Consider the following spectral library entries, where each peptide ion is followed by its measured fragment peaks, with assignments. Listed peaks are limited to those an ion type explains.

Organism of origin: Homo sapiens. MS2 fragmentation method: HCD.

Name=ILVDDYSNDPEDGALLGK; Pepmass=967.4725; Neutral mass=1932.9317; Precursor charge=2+
Product m/z Rel. Int.   Annotation
129.102     7           y1-H2O
136.076     28          immonium Y
147.113     10          y1
185.165     18          int. LV-CO
199.181     100         a2
204.134     43          y2
213.161     9           int. LV
227.175     100         b2
242.151     10          int. GAL
251.104     7           int. YS
317.109     6           int. SND
317.219     27          y3
326.245     9           b3
330.130     29          int. VDD
357.179     7           int. DGAL
394.125     16          int. DDY
430.303     24          y4
470.188     12          int. PEDGA
558.361     31          y6
583.276     16          int. PEDGAL
673.391     10          y7
899.484     85          y9
1014.514    15          y10
1128.558    12          y11
1215.585    24          y12
1608.718    11          y15
$$$$
Certainty: very strong

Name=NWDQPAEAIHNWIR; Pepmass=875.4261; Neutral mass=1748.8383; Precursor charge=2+
Product m/z Rel. Int.   Annotation
159.092     7           immonium W
175.120     15          y1
185.129     12          int. AI
273.136     39          a2
284.103     12          b2-NH3
288.204     6           y2
301.130     37          b2
399.136     5           b3-NH3
416.157     22          b3
474.282     5           y3
527.190     7           b4-NH3
544.217     7           b4
588.331     14          y4
603.826     18          y10++
658.850     9           y11-H2O++
659.341     25          y11-NH3++
725.385     30          y5
838.477     10          y6
866.923     6           precursor-NH3++
909.509     20          y7
1038.559    9           y8
1109.594    10          y9
1189.625    5           y10-NH3
1206.641    100         y10
1317.675    5           y11-NH3
1334.691    9           y11
1449.727    19          y12
$$$$
Certainty: very strong

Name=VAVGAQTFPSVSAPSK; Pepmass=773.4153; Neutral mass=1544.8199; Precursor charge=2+
Product m/z Rel. Int.   Annotation
101.071     12          immonium Q
120.081     23          immonium F
129.066     9           int. GA
129.102     70          y1-H2O
130.086     48          y1-NH3
143.118     24          a2
147.113     100         y1
157.098     11          int. VG
171.113     57          b2
228.135     24          int. AVG
234.145     8           y2
270.183     10          b3
299.172     32          int. AVGA
327.201     10          b4
331.198     41          y3
356.194     12          int. VGAQ
398.240     10          b5
402.235     13          y4
489.269     20          y5
565.799     9           y11-H2O++
764.899     20          precursor-NH3++
919.487     36          y9
1020.535    44          y10
1131.575    14          y11-NH3
1148.595    19          y11
1219.633    10          y12
1220.636    11          y12 isotope
1276.653    27          y13
$$$$
Certainty: very strong

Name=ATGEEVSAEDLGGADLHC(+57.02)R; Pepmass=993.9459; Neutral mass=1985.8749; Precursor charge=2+
Product m/z Rel. Int.   Annotation
102.055     9           immonium E
110.072     16          immonium H
173.093     13          b2
175.119     64          y1
212.104     13          b3-H2O
288.118     15          int. TGE
316.114     26          int. GEE
335.150     20          y2
341.145     13          b4-H2O
359.158     15          b4
415.182     9           int. GEEV
417.163     17          int. TGEE
470.190     11          b5-H2O
472.210     18          y3
488.196     21          b5
569.258     12          b6-H2O
585.295     35          y4
587.268     11          b6
700.322     13          y5
771.358     8           y6
828.376     21          y7
885.401     60          y8
985.445     12          precursor-NH3++
998.483     43          y9
1113.509    38          y10
1242.556    34          y11
1313.590    43          y12
1382.629    9           y13-H2O
1400.626    100         y13
1402.612    12          b15
1499.699    29          y14
$$$$
Certainty: very strong